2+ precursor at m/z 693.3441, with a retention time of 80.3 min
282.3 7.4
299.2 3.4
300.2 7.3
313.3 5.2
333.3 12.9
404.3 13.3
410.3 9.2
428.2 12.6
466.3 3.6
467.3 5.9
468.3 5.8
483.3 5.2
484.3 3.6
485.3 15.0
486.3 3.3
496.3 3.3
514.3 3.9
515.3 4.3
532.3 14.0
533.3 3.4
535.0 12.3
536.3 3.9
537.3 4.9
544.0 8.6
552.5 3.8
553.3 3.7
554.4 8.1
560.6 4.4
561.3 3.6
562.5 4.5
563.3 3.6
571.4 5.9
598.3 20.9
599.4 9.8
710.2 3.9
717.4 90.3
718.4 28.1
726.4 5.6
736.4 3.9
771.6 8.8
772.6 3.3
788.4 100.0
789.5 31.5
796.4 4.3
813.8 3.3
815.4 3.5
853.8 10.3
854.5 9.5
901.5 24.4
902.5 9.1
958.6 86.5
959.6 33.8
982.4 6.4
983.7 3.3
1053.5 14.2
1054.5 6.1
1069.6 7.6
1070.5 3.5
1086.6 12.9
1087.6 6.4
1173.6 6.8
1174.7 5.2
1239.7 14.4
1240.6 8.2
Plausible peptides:
  DPSQGLAGQQAWK: 0.99
Molecular formula: C60H92N18O20
Monoisotopic mass: 1384.6735 Da
Mass error: +0.1 ppm
Explained intensity: 83%
Protein: Uncharacterized protein (Bd0149, Q6MRD8)
Position in protein: 445-457
Observed mass: 1384.674 Da
Stretches of unproven order: D1-P2
What each peak is: 333.3 = y2+, 404.3 = y3+, 532.3 = y4+, 717.4 = y6+, 788.4 = y7+, 901.5 = y8+, 958.6 = y9+, 1086.6 = y10+, 544.0 = y10++, 1173.6 = y11+, 300.2 = b3+, 428.2 = b4+, 485.3 = b5+, 598.3 = b6+, 726.4 = b8+, 854.5 = b9+, 982.4 = b10+, 1053.5 = b11+, 1239.7 = b12+, 514.3 = y4-H2O+, 515.3 = y4-NH3+, 1069.6 = y10-NH3+, 282.3 = b3-H2O+, 410.3 = b4-H2O+, 467.3 = b5-H2O+, 486.3 = b5+ iso1, 533.3 = y4+ iso1, 599.4 = b6+ iso1, 718.4 = y6+ iso1, 789.5 = y7+ iso1, 902.5 = y8+ iso1, 959.6 = y9+ iso1, 1054.5 = b11+ iso1, 1070.5 = y10-NH3+ iso1, 1087.6 = y10+ iso1, 1174.7 = y11+ iso1, 1240.6 = b12+ iso1

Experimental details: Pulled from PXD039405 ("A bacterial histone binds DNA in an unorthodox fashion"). The sample: organism: Bdellovibrio bacteriovorus; material: cells; extract: sucrose gradient top fraction (soluble cytosolic proteins); method: LTQ Orbitrap Velos, CID, 120 min stepped gradient. enzyme=trypsin. Note that fragmentation was by CID. MS2 resolution: low (0.5 m/z tolerance).